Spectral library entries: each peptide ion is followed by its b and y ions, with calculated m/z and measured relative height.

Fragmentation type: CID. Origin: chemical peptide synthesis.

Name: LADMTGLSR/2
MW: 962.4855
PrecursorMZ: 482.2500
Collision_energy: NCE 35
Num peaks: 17
175.119 2 y1+
185.128 22 b2+
216.632 2 y4++
262.151 12 y2+
300.155 18 b3+
375.235 7 y3+
390.189 2 y7++
431.196 11 b4+
432.257 44 y4+
532.244 18 b5+
533.304 41 y5+
589.265 3 b6+
664.345 16 y6+
702.349 7 b7+
779.372 100 y7+
789.381 3 b8+
850.409 10 y8+

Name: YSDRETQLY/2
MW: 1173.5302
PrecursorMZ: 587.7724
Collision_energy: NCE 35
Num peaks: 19
182.081 13 y1+
251.103 3 b2+
295.165 34 y2+
366.130 1 b3+
405.211 4 y6++
423.224 7 y3+
440.693 16 b7++
497.235 100 b8++
506.241 2 y8++
522.231 7 b4+
524.271 2 y4+
651.273 8 b5+
653.314 1 y5+
752.321 13 b6+
809.415 2 y6+
880.380 77 b7+
924.442 5 y7+
993.464 39 b8+
1011.474 2 y8+

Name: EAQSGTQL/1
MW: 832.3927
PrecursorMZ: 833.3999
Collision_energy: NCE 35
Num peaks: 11
260.160 2 y2+
329.146 4 b3+
361.208 6 y3+
416.178 7 b4+
418.230 5 y4+
473.199 8 b5+
505.262 45 y5+
574.247 49 b6+
633.320 56 y6+
702.305 100 b7+
704.357 3 y7+

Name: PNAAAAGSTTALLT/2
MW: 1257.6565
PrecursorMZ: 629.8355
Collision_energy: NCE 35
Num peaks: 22
212.103 5 b2+
233.150 18 y2+
283.140 8 b3+
346.234 8 y3+
354.177 18 b4+
417.271 8 y4+
425.214 46 b5+
496.251 97 b6+
518.318 15 y5+
553.273 10 b7+
619.366 10 y6+
640.305 8 b8+
706.398 10 y7+
741.353 10 b9+
763.420 67 y8+
834.457 59 y9+
842.400 10 b10+
905.494 18 y10+
913.437 28 b11+
976.531 5 y11+
1026.521 100 b12+
1139.605 8 b13+

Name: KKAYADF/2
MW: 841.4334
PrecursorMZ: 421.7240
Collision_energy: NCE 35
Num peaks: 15
166.086 66 y1+
246.152 4 b4++
257.197 3 b2+
281.113 34 y2+
281.671 6 b5++
328.234 6 b3+
339.184 100 b6++
352.150 6 y3+
357.676 3 y6++
491.298 10 b4+
515.214 4 y4+
562.335 27 b5+
586.251 2 y5+
677.362 74 b6+
714.346 19 y6+

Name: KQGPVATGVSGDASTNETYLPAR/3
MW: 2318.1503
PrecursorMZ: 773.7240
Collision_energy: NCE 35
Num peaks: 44
343.209 57 y3+
456.293 50 y4+
482.248 2 y8++
510.303 5 b5+
532.772 1 y9++
549.283 3 b12++
576.288 8 y10++
581.341 5 b6+
584.801 10 b13++
611.807 2 y11++
619.356 25 y5+
628.318 6 b14++
669.320 5 y12++
678.841 8 b15++
682.388 5 b7+
697.831 3 y13++
720.404 25 y6+
735.863 6 b16++
739.410 4 b8+
741.347 4 y14++
800.384 20 b17++
819.392 3 y16++
838.478 9 b9+
849.446 11 y7+
850.908 11 b18++
869.916 2 y17++
905.434 5 y18++
925.510 7 b10+
932.440 53 b19++
963.489 17 y8+
982.532 3 b11+
988.982 100 b20++
1003.495 1 y20++
1032.006 2 y21++
1037.508 2 b21++
1064.537 12 y9+
1073.027 2 b22++
1097.559 3 b12+
1151.569 9 y10+
1168.596 7 b13+
1222.606 2 y11+
1255.628 2 b14+
1337.633 1 y12+
1481.687 1 y14+